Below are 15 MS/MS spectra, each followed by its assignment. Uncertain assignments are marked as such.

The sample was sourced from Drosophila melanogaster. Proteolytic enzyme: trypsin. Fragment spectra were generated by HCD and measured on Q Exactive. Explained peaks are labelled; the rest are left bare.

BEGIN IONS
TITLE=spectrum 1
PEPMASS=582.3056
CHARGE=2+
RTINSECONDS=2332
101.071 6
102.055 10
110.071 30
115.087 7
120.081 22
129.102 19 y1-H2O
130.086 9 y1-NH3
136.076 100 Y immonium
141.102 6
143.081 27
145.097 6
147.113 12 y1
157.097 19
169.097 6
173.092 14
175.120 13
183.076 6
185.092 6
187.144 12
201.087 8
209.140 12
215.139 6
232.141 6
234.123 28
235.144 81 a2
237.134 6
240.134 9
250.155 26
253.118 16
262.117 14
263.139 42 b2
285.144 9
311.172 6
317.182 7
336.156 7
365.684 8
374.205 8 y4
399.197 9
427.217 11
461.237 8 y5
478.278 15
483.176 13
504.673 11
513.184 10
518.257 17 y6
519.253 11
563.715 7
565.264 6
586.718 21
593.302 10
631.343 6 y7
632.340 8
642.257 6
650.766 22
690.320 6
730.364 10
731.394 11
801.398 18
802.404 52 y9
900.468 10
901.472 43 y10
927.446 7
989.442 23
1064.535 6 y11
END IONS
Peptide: VYVGNLGSSAS[Dehydrated]K (40%); or VYVGNLGSS[Dehydrated]ASK (40%); or VYVGNLGS[Dehydrated]SASK (5%)

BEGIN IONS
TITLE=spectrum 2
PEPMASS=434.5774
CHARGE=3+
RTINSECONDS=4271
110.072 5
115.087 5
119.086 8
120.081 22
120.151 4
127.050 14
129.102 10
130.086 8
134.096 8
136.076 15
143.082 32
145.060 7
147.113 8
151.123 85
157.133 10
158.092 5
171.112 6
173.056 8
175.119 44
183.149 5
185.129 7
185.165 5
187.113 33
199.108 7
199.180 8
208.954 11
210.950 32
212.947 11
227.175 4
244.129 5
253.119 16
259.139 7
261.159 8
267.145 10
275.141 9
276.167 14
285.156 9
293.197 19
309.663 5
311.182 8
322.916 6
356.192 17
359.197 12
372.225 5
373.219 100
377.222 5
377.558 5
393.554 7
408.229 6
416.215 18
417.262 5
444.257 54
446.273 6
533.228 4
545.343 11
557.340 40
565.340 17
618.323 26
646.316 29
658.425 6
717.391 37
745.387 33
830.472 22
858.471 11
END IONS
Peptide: not identified

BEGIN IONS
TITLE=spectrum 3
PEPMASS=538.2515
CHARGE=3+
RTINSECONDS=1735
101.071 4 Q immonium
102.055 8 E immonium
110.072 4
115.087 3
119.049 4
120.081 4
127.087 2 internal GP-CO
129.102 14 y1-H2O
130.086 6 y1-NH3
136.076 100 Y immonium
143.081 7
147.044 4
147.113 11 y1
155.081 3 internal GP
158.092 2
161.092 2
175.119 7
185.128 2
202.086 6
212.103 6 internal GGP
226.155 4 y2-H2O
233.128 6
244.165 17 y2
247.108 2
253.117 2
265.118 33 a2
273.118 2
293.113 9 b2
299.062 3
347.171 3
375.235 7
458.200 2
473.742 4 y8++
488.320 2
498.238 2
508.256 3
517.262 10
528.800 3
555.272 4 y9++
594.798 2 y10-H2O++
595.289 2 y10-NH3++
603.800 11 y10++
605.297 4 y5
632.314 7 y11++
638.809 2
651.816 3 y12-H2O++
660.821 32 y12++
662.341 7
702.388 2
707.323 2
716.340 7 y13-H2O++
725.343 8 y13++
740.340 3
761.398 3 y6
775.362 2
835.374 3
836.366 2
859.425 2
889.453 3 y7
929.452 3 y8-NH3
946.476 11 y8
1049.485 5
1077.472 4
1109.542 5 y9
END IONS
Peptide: YEGGPYGQRPM[Dioxidation]TPK (85%)
Modified residues: dioxidation on M11
Error: -1.5 ppm
Intensity explained: 72%

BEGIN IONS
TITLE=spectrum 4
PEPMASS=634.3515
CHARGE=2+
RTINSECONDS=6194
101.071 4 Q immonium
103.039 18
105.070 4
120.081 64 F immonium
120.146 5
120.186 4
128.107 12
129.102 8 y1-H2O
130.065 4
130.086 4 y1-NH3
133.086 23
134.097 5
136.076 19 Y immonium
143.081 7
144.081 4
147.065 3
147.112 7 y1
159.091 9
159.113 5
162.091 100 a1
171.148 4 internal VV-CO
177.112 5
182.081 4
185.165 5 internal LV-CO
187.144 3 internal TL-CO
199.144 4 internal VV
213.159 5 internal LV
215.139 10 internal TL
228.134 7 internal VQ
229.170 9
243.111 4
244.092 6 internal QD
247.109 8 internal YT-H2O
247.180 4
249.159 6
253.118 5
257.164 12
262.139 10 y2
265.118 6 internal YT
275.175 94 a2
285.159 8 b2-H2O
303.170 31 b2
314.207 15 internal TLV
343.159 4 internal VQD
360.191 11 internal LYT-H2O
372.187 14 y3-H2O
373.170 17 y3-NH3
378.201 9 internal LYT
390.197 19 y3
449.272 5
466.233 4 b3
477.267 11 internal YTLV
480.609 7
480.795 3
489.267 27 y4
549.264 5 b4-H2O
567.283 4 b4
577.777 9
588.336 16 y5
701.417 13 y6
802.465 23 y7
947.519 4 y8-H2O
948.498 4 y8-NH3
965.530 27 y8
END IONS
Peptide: [Acetyl]-FLYTLVVQDK (75%)

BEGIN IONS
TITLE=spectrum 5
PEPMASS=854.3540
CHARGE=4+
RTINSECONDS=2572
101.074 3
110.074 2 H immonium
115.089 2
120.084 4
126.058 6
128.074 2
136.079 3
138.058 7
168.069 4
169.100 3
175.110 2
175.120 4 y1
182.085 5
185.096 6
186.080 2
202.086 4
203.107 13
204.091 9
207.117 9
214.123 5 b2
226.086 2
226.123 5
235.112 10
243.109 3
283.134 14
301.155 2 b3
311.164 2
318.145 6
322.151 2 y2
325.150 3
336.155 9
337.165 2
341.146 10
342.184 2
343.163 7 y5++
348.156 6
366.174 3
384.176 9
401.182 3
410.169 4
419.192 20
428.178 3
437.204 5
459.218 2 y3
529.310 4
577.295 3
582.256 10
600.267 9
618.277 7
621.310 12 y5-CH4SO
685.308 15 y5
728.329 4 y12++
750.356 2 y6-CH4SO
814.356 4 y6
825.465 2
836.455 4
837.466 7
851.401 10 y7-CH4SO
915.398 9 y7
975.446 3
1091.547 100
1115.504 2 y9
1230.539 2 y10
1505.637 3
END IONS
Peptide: VNSNQNQN[Deamidated]GNSNGHDDDFPQDSITEPEHM[Oxidation]R with an M+1 precursor (35%); or VNSNQNQNGNSN[Deamidated]GHDDDFPQDSITEPEHM[Oxidation]R with an M+1 precursor (30%); or VNSNQN[Deamidated]QNGNSNGHDDDFPQDSITEPEHM[Oxidation]R with an M+1 precursor (5%); or VNSNQNQNGN[Deamidated]SNGHDDDFPQDSITEPEHM[Oxidation]R with an M+1 precursor (5%)

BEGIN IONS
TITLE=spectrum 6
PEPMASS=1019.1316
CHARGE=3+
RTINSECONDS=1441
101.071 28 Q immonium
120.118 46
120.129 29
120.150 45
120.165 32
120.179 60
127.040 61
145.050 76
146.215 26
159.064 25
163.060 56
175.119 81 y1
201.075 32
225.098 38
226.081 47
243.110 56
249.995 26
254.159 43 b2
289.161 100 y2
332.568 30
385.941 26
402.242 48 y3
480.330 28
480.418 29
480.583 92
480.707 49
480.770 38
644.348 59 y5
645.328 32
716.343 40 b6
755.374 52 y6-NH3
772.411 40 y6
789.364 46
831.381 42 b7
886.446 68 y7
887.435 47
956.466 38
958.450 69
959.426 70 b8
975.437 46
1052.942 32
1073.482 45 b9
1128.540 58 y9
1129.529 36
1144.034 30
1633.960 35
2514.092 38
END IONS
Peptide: RPGQNYN[Deamidated]QNQNQNQNQNQNQNQLNR (90%); or RPGQNYNQN[Deamidated]QNQNQNQNQNQNQLNR (5%)
Modified residues: deamidation on N7
Error: -0.6 ppm
Intensity explained: 36%
Species: Drosophila melanogaster

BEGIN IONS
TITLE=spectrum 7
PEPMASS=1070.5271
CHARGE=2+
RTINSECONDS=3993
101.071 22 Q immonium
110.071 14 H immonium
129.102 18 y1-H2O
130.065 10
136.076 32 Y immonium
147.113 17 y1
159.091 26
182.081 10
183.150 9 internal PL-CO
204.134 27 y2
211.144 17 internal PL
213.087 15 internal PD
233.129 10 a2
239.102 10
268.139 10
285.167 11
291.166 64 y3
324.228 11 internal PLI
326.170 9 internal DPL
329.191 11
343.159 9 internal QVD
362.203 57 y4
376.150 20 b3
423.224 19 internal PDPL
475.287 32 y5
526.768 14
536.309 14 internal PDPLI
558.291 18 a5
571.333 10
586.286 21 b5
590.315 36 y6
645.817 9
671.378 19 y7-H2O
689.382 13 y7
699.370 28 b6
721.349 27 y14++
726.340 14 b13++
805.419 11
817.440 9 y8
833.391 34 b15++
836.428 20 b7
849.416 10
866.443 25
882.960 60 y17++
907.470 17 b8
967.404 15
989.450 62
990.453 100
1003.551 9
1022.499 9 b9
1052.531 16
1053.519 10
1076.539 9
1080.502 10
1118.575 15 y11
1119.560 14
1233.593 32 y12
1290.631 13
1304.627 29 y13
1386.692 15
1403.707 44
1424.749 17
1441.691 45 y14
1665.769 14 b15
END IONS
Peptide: YPDPLIHAN[Deamidated]DSVQVDIASGK (99%)
Modified residues: deamidation on N9
Error: -4.1 ppm
Intensity explained: 64%
Species: Drosophila melanogaster

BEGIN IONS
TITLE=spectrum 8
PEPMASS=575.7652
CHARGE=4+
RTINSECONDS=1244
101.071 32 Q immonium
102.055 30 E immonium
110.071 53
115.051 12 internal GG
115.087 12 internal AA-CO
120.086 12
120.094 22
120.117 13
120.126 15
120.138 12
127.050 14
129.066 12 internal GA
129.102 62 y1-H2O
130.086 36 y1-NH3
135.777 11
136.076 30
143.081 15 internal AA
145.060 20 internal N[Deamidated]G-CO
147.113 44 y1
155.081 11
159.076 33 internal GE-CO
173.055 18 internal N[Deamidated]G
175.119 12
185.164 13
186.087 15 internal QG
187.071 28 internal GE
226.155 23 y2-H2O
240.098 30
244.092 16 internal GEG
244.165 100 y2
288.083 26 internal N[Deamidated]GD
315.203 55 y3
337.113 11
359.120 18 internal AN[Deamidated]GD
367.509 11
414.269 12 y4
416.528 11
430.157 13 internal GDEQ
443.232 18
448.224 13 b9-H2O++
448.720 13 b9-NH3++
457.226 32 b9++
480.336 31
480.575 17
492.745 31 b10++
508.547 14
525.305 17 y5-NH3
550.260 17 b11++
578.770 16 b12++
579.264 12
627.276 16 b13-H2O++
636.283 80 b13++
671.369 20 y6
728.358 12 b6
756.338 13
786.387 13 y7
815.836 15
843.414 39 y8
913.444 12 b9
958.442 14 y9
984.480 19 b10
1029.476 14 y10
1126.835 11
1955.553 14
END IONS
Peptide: RKEQGEGGAAN[Deamidated]GDADGDEQVAPK (98%)
Modified residues: deamidation on N11
Error: +0.2 ppm
Intensity explained: 70%
Species: Drosophila melanogaster

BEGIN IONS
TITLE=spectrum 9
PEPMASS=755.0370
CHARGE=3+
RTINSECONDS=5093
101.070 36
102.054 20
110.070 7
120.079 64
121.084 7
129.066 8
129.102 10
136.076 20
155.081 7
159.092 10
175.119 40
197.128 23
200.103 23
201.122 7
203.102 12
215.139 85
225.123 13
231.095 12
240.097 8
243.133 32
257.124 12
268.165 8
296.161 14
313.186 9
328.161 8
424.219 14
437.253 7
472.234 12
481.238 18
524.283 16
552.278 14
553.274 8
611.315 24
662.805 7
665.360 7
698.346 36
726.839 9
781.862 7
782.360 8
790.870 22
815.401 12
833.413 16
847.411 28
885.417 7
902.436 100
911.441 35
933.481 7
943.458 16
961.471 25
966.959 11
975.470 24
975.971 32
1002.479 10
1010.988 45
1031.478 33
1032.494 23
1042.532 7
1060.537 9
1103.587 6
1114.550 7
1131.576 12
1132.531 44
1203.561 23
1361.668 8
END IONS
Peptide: none found

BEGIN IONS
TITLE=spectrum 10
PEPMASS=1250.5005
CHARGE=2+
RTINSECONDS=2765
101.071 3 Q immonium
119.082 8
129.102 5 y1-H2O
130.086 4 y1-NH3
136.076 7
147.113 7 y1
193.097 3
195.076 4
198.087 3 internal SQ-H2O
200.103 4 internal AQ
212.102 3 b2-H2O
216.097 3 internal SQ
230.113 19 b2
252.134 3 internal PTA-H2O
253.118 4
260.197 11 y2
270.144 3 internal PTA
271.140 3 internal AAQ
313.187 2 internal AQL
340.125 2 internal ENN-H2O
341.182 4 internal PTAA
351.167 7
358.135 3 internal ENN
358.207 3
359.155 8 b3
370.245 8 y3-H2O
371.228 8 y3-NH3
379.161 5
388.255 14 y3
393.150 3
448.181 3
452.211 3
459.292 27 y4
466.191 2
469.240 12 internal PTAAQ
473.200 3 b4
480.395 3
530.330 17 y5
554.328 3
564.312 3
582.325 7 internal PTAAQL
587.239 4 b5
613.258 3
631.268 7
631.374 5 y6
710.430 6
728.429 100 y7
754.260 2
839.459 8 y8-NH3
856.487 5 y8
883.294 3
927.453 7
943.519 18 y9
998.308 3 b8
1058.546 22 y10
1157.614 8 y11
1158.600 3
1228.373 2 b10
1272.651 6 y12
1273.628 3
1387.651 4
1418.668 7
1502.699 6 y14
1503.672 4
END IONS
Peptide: TQENNS[Phospho]DEDDDVDSQPTAAQLK (95%)
Modified residues: phosphorylation on S6
Error: -2.3 ppm
Intensity explained: 77%
Species: Drosophila melanogaster

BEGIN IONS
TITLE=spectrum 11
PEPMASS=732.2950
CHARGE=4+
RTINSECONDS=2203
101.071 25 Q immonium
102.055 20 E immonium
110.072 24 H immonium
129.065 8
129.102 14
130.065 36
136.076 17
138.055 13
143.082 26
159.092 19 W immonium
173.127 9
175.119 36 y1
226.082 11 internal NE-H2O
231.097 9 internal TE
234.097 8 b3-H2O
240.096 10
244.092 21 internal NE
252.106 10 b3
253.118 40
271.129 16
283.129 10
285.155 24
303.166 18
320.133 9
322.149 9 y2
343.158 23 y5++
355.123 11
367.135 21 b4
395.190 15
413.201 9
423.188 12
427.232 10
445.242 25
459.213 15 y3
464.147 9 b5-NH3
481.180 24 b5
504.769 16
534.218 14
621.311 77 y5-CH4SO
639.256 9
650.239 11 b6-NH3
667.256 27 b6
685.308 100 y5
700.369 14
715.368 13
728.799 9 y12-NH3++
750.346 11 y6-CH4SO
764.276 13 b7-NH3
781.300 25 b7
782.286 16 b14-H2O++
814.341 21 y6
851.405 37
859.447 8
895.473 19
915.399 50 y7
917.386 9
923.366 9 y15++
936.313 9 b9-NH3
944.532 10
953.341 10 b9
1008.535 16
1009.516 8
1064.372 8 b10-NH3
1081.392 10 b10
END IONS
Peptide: GGHDNWNN[Deamidated]GQNEEQDDSITEPEHM[Oxidation]R (65%); or GGHDNWN[Deamidated]NGQNEEQDDSITEPEHM[Oxidation]R (25%); or GGHDNWNN[Deamidated]GQNEEQDDSITEPEH[Oxidation]MR (5%)
Species: Drosophila melanogaster

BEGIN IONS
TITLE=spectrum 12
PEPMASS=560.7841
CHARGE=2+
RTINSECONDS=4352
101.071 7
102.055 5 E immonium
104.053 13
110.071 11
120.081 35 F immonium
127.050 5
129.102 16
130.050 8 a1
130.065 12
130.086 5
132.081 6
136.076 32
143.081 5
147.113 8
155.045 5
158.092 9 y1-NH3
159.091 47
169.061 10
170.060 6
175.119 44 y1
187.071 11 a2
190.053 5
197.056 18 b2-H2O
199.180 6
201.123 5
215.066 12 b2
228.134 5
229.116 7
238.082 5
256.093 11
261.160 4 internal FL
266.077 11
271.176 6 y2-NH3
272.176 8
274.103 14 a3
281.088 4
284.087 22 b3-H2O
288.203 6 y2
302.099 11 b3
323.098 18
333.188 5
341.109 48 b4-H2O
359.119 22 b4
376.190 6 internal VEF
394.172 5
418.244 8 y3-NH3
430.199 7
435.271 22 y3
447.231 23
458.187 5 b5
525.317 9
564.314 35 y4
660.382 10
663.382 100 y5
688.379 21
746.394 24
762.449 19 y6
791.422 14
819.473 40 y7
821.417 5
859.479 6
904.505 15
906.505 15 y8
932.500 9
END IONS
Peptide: [Acetyl]-DGSGVVEFLR (90%)
Modified residues: acetylation on the N-terminus
Error: -2.1 ppm
Intensity explained: 55%
Species: Drosophila melanogaster

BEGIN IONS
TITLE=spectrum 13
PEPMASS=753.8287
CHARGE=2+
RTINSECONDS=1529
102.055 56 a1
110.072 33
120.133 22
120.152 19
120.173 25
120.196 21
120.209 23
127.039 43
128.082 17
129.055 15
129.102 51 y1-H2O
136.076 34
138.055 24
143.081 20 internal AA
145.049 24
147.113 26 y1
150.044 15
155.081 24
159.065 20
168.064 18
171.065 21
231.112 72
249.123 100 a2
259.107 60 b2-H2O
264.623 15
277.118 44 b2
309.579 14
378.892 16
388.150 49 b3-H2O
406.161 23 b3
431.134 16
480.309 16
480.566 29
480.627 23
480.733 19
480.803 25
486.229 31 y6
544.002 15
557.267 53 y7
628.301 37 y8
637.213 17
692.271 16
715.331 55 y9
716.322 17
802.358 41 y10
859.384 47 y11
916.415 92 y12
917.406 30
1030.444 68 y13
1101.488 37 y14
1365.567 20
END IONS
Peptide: EFEANGGSSAAN[Ammonia-loss]GGGAK (70%)

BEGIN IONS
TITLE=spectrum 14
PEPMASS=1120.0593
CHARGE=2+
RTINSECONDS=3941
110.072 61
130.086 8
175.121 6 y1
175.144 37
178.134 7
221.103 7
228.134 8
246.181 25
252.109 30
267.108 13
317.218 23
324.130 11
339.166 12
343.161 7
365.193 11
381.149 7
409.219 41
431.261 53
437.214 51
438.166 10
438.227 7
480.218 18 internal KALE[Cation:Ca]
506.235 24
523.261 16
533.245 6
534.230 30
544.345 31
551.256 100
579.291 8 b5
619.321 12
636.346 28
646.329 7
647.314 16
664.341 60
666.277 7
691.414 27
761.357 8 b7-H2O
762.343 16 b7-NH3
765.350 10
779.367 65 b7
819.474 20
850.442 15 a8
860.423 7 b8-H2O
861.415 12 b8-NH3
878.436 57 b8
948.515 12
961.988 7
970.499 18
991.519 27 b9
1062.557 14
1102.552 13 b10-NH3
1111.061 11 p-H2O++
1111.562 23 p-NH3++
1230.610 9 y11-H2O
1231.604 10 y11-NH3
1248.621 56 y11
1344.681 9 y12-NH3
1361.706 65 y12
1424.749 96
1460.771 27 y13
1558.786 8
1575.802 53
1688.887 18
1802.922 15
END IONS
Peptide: VKALEAEVLQLTEDLASSER plus a calcium ion in place of two protons (+37.947 Da), site not determined (40%)

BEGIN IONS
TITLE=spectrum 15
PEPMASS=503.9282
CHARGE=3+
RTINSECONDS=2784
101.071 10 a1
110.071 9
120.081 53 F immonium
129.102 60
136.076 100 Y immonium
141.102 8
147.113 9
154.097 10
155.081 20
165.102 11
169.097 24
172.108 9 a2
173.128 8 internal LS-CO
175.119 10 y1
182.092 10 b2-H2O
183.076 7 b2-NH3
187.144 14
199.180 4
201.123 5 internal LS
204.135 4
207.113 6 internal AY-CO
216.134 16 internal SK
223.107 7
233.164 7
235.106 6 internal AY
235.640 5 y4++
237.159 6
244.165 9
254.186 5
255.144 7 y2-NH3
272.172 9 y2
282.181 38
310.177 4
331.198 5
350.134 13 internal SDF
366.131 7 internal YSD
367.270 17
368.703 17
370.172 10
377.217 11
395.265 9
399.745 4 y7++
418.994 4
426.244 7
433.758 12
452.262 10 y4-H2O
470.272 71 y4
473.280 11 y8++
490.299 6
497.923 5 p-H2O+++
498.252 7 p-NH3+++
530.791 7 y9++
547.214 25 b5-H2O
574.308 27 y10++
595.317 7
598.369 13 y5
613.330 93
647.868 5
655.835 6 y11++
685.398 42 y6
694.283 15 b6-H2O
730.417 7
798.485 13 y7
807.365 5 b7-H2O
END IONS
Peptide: QAYSDFLSKPTPR (99%)
Modified residues: none
Error: +0.3 ppm
Intensity explained: 54%
Species: Drosophila melanogaster